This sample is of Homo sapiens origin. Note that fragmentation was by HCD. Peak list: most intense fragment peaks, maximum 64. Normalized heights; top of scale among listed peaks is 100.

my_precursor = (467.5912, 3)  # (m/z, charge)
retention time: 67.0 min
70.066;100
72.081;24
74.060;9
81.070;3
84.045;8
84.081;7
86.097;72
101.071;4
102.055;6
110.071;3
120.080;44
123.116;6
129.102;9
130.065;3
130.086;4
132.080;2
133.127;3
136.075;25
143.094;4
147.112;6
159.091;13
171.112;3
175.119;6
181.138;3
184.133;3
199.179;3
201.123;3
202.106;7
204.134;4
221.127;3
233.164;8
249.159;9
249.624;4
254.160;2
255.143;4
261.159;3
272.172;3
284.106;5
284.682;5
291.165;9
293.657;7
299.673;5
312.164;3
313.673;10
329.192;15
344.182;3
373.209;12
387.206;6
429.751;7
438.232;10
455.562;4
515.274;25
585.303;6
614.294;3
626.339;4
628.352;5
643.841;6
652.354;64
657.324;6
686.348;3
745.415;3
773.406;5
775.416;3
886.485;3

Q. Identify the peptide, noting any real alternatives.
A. PPRFQFLWGPR
Certainty: 99%

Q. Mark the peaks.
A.
P immonium: 70.066
Q-NH3 immonium: 84.045
L/I immonium: 86.097
Q immonium: 101.071
F immonium: 120.080
W immonium: 159.091
y1: 175.119
int(FL-CO): 233.164
y4-NH3 2+: 249.624
y2-H2O: 254.160
y2-NH3: 255.143
int(FL): 261.159
y2: 272.172
y3-NH3: 312.164
b5 2+: 313.673
y3: 329.192
b6 2+: 387.206
y4: 515.274
b5: 626.339
y5: 628.352
y10-NH3 2+: 643.841
y10 2+: 652.354
a6: 745.415
b6: 773.406
y6: 775.416
b7: 886.485

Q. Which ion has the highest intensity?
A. At m/z 70.066: P immonium, corresponding to the immonium ion of proline.

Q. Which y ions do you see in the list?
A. y1, y2, y3, y4, y5, y6 and y10.

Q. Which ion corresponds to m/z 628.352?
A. You are looking at y5 at m/z 628.352, which corresponds to the last 5 residues (LWGPR), charge 1+.